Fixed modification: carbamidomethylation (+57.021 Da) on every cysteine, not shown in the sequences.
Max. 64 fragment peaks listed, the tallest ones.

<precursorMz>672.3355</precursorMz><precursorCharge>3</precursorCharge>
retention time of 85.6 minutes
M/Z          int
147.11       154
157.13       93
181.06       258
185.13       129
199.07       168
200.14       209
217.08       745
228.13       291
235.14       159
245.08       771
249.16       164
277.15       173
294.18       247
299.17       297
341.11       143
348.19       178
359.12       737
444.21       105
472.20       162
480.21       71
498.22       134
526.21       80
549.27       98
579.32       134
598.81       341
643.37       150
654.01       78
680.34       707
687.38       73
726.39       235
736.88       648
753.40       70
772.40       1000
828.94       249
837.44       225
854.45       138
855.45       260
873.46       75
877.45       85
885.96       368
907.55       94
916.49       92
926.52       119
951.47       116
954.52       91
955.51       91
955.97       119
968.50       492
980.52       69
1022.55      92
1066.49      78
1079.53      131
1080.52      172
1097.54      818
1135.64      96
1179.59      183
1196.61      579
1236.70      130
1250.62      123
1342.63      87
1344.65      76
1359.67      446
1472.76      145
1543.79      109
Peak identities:
y1+ 147.11
y2+ 294.18
y4+ 579.32
y5+ 726.39
y6+ 854.45
y7+ 968.50
y8+ 1097.54
y8++ 549.27
y9+ 1196.61
y9++ 598.81
y10+ 1359.67
y10++ 680.34
y11+ 1472.76
y11++ 736.88
y12+ 1543.79
y12++ 772.40
y13++ 828.94
y14++ 885.96
b2+ 245.08
b3+ 359.12
b4+ 472.20
y2-NH3+ 277.15
y7-NH3+ 951.47
y8-H2O+ 1079.53
y8-NH3+ 1080.52
y9-NH3+ 1179.59
y14-NH3++ 877.45
b3-H2O+ 341.11
b5-NH3+ 526.21
a2+ 217.08
a4+ 444.21
internal LA-CO 157.13
internal LA 185.13
internal NL-CO 200.14
internal NL 228.13
internal NLA 299.17
internal ALY 348.19
Best hit: DENLALYVENQFREFK (very strong)
Share of listed intensity explained: 78% | Organism: Homo sapiens

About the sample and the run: organism=Homo sapiens. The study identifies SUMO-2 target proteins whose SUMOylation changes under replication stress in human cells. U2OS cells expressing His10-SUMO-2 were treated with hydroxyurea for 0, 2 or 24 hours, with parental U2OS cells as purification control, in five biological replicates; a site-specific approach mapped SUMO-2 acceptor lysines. Experimental condition: strain: U2OS; treatment: hydroxyurea; time: 24 h; extract: His10-SUMO-2 conjugate purification (denaturing). The protease used was trypsin. Fragmentation: HCD.